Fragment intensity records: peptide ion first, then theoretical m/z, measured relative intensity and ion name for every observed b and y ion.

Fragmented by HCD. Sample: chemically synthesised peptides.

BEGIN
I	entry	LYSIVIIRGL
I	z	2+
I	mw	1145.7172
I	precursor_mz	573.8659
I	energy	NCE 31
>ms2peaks
277.155 = 260 "b2";
345.224 = 90 "y3";
364.187 = 190 "b3";
458.309 = 150 "y4";
508.319 = 40 "b9++";
571.393 = 380 "y5";
670.461 = 719 "y6";
783.545 = 170 "y7";
870.577 = 999 "y8";
1033.641 = 110 "y9"
END

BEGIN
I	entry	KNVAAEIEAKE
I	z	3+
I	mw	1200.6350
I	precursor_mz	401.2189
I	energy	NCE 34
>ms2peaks
148.060 = 500 "y1";
276.155 = 999 "y2";
295.163 = 100 "y5++";
342.214 = 500 "b3";
347.193 = 799 "y3";
413.251 = 732 "b4";
476.235 = 799 "y4";
484.288 = 832 "b5";
589.319 = 300 "y5";
613.330 = 699 "b6";
718.362 = 33 "y6";
726.414 = 67 "b7"
END

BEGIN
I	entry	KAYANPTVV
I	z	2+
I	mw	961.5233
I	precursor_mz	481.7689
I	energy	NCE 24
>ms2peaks
118.086 = 500 "y1";
217.155 = 394 "y2";
323.171 = 53 "b6++";
373.695 = 368 "b7++";
415.255 = 131 "y4";
423.229 = 105 "b8++";
434.240 = 53 "b4";
548.283 = 289 "b5";
746.383 = 868 "b7";
845.452 = 999 "b8"
END

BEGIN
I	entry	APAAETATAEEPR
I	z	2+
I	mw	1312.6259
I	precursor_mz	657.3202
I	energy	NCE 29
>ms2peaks
169.097 = 839 "b2";
175.119 = 30 "y1";
240.134 = 999 "b3";
272.172 = 789 "y2";
311.171 = 519 "b4";
401.214 = 160 "y3";
440.214 = 350 "b5";
530.257 = 120 "y4";
541.262 = 140 "b6";
601.294 = 210 "y5";
612.299 = 70 "b7";
621.802 = 709 "y12++";
702.342 = 340 "y6";
713.346 = 30 "b8";
773.379 = 330 "y7";
784.384 = 10 "b9";
874.427 = 509 "y8";
913.426 = 20 "b10";
1003.469 = 390 "y9";
1042.469 = 30 "b11";
1074.506 = 340 "y10";
1145.543 = 350 "y11";
1242.596 = 20 "y12"
END

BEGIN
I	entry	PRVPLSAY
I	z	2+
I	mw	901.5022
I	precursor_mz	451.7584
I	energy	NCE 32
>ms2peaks
182.081 = 999 "y1";
225.645 = 60 "b4++";
253.118 = 220 "y2";
254.161 = 160 "b2";
282.187 = 30 "b5++";
325.703 = 70 "b6++";
340.150 = 20 "y3";
353.230 = 160 "b3";
361.221 = 20 "b7++";
450.282 = 20 "b4";
563.366 = 270 "b5";
650.398 = 430 "b6";
721.436 = 400 "b7"
END

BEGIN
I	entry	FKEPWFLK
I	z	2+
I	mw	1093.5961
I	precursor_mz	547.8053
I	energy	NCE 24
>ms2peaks
147.113 = 120 "y1";
260.197 = 70 "y2";
276.171 = 619 "b2";
405.213 = 450 "b3";
407.265 = 60 "y3";
474.271 = 380 "y7++";
593.345 = 30 "y4";
688.345 = 20 "b5";
690.397 = 769 "y5";
819.440 = 999 "y6";
835.414 = 50 "b6";
947.535 = 50 "y7";
948.498 = 100 "b7"
END

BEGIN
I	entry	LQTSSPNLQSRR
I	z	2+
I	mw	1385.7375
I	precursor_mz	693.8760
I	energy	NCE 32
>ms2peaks
175.119 = 612 "y1";
242.150 = 999 "b2";
343.198 = 290 "b3";
435.749 = 403 "y7++";
479.265 = 290 "y8++";
522.781 = 129 "y9++";
573.305 = 274 "y10++";
637.334 = 580 "y11++";
870.490 = 242 "y7";
1145.602 = 354 "y10";
1212.633 = 322 "b11"
END

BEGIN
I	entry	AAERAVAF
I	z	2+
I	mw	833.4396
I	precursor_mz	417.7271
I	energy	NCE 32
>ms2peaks
143.081 = 70 "b2";
166.086 = 999 "y1";
237.123 = 190 "y2";
428.225 = 160 "b4";
499.262 = 260 "b5";
563.330 = 40 "y5";
598.331 = 569 "b6";
669.368 = 380 "b7";
692.373 = 240 "y6";
763.410 = 160 "y7"
END

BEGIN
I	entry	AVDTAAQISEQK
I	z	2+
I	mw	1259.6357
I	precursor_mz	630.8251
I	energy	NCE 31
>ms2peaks
147.113 = 300 "y1";
171.113 = 649 "b2";
275.171 = 200 "y2";
286.140 = 380 "b3";
387.187 = 250 "b4";
404.214 = 130 "y3";
458.225 = 160 "b5";
491.246 = 639 "y4";
529.262 = 80 "b6";
604.330 = 400 "y5";
657.320 = 90 "b7";
732.389 = 350 "y6";
770.404 = 40 "b8";
803.426 = 999 "y7";
874.463 = 629 "y8";
975.511 = 390 "y9";
1090.537 = 919 "y10";
1114.537 = 80 "b11"
END

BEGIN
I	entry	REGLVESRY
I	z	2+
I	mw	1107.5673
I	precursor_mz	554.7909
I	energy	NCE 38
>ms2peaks
182.081 = 170 "y1";
286.151 = 90 "b2";
338.182 = 30 "y2";
343.172 = 50 "b3";
386.203 = 50 "b7++";
425.214 = 989 "y3";
456.257 = 280 "b4";
464.254 = 380 "b8++";
554.257 = 140 "y4";
653.325 = 100 "y5";
684.367 = 999 "b6";
766.409 = 50 "y6";
771.400 = 220 "b7";
823.431 = 320 "y7";
952.473 = 220 "y8"
END

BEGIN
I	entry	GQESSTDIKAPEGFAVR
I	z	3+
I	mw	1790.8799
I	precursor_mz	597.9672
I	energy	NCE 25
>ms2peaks
175.119 = 10 "y1";
186.087 = 509 "b2";
315.130 = 110 "b3";
345.224 = 10 "y3";
388.208 = 170 "y7++";
402.162 = 20 "b4";
423.727 = 40 "y8++";
487.775 = 80 "y9++";
544.317 = 130 "y10++";
549.314 = 60 "y5";
601.830 = 70 "y11++";
652.354 = 130 "y12++";
678.357 = 30 "y6";
695.870 = 230 "y13++";
739.386 = 589 "y14++";
775.410 = 180 "y7";
803.907 = 999 "y15++";
846.447 = 90 "y8";
974.542 = 30 "y9";
1017.485 = 20 "b10"
END

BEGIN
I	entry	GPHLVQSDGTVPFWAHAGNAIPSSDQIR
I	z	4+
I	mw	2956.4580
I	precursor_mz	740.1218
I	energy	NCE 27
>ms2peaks
175.119 = 10 "y1";
401.706 = 430 "y7++";
405.224 = 20 "b4";
416.262 = 30 "y3";
496.743 = 50 "b10++";
504.293 = 40 "b5";
546.278 = 40 "b11++";
618.321 = 50 "y5";
632.352 = 40 "b6";
705.353 = 70 "y6";
719.383 = 20 "b7";
802.405 = 999 "y7";
811.905 = 30 "y15++";
834.410 = 30 "b8";
891.432 = 20 "b9";
933.966 = 360 "y17++";
986.477 = 40 "b19++";
992.480 = 100 "b10";
1021.995 = 410 "b20++";
1078.537 = 100 "b21++";
1091.548 = 140 "b11";
1157.591 = 30 "y11";
1365.687 = 10 "y13"
END

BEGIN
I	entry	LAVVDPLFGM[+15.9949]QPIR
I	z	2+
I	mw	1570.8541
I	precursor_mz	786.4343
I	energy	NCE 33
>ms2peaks
175.119 = 120 "y1";
185.128 = 839 "b2";
284.197 = 689 "b3";
288.203 = 10 "y2";
383.265 = 70 "b4";
385.256 = 160 "y3";
432.723 = 20 "y7++";
489.266 = 20 "y8++";
498.292 = 80 "b5";
513.314 = 50 "y4";
537.792 = 420 "y9++";
595.305 = 40 "y10++";
660.350 = 40 "y5";
708.429 = 20 "b7";
717.371 = 350 "y6";
855.497 = 10 "b8";
864.440 = 340 "y7";
912.519 = 20 "b9";
977.524 = 100 "y8";
1074.576 = 999 "y9";
1189.603 = 410 "y10";
1288.672 = 170 "y11";
1387.740 = 30 "y12"
END